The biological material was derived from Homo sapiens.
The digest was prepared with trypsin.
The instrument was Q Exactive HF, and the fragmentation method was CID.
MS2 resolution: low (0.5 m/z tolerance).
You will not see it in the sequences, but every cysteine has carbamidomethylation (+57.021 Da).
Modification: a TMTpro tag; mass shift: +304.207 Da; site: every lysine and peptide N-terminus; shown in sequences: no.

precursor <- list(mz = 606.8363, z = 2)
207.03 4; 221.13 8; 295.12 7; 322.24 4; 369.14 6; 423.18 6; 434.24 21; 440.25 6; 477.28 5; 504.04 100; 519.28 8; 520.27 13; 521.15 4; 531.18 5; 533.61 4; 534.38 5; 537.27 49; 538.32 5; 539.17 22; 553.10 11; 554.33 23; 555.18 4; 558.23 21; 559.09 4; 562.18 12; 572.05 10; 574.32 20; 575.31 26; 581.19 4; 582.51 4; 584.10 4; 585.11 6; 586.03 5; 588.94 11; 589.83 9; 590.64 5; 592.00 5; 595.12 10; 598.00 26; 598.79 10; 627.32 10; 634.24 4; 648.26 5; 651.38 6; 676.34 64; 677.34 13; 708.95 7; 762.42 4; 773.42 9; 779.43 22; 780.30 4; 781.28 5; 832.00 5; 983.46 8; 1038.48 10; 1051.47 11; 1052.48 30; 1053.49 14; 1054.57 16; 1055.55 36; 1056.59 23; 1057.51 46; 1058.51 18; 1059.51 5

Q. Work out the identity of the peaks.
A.
m/z 440.25: y4+
m/z 537.27: y5+ +P
m/z 651.38: y6+ +N
m/z 779.43: y7+ +Q
m/z 434.24: b1+ +E
m/z 562.18: b2+ +Q
m/z 676.34: b3+ +N
m/z 773.42: b4+ +P
m/z 1038.48: b7+ +PPA
m/z 423.18: y4-NH3+
m/z 519.28: y5-H2O+
m/z 520.27: y5-NH3+
m/z 634.24: y6-NH3+
m/z 762.42: y7-NH3+
m/z 534.38: a2+
m/z 648.26: a3+
m/z 598.00: prec-H2O++
m/z 521.15: y5-NH3+ M+1
m/z 538.32: y5+ M+1
m/z 677.34: b3+ M+1
m/z 780.30: y7+ M+1

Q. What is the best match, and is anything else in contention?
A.
  EQNPPPAR | 0.98

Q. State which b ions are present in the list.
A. b1, b2, b3, b4 and b7.

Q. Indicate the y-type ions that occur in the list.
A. y4, y5, y6 and y7.

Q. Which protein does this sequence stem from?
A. TP53-binding protein 1 (TP53BP1, Q12888), residues 251 to 258.